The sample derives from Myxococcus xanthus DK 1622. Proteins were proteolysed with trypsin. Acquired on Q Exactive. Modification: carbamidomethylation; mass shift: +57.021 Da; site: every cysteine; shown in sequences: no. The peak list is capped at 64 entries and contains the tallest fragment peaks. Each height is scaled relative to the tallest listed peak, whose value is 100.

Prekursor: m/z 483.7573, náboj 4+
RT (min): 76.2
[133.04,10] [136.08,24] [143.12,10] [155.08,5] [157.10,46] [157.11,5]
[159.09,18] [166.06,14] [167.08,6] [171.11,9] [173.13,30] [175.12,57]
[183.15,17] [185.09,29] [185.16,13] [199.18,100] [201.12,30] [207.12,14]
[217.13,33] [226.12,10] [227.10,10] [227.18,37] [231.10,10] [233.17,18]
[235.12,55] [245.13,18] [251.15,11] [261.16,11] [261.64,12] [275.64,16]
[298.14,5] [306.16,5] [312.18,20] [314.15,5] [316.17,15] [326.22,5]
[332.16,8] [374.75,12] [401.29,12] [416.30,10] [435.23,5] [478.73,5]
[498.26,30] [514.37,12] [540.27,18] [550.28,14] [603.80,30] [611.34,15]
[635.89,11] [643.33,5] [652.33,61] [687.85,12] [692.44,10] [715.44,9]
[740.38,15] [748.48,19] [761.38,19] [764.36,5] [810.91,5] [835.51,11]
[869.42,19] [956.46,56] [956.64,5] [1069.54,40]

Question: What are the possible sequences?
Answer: ILSPFAPHLSEELWHR
Certainty: firm, 99%

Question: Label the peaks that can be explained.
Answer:
157.10,internal SP-28
157.11,y1-18
159.09,imm(W)
167.08,internal SP-18
173.13,internal LS-28
175.12,y1
185.09,internal SP
199.18,a2
201.12,internal LS
207.12,internal PH-28
217.13,internal PF-28
227.18,b2
235.12,internal PH
245.13,internal PF
251.15,internal HL
306.16,internal APH
312.18,y2
316.17,internal PFA
478.73,y7^2
498.26,y3
540.27,y13^3
550.28,internal PFAPH
603.80,y9^2
611.34,y4
643.33,y10-18^2
652.33,y10^2
687.85,y11^2
740.38,y5
761.38,y12^2
869.42,y6
956.46,y7
1069.54,y8